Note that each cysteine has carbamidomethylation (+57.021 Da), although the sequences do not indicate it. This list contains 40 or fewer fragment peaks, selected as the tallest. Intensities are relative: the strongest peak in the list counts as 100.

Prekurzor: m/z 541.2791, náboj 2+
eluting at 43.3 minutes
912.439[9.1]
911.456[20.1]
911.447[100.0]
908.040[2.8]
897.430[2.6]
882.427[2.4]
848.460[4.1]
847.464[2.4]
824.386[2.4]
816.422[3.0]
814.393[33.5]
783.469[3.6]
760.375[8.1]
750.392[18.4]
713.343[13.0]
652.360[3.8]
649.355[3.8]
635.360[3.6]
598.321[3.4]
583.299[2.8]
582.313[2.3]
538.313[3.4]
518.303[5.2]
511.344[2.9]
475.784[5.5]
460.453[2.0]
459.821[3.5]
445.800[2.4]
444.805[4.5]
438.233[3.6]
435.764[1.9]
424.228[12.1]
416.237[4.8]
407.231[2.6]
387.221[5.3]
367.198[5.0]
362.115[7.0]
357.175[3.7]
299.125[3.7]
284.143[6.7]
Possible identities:
  GIPTMM[Oxidation]LFR, highly likely
Formula: C48H80N12O12S2
Bond coverage: 5 of 8
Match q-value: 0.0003
Protein's organism: Caulobacter vibrioides
Precursor neutral mass: 1080.544 Da
Order not fixed by the main ion series: G1-I2, M6-L7, F8-R9
Ions assigned:
911.447	y7
814.393	y6
750.392	y6-CH4SO
713.343	y5
760.375	b7
357.175	y5^2+
582.313	y4

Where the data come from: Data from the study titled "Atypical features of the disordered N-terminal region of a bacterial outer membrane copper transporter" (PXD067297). Species sampled: Caulobacter vibrioides NA1000. The peptides come from proteins digested with trypsin. Mass spectrometer: timsTOF Pro.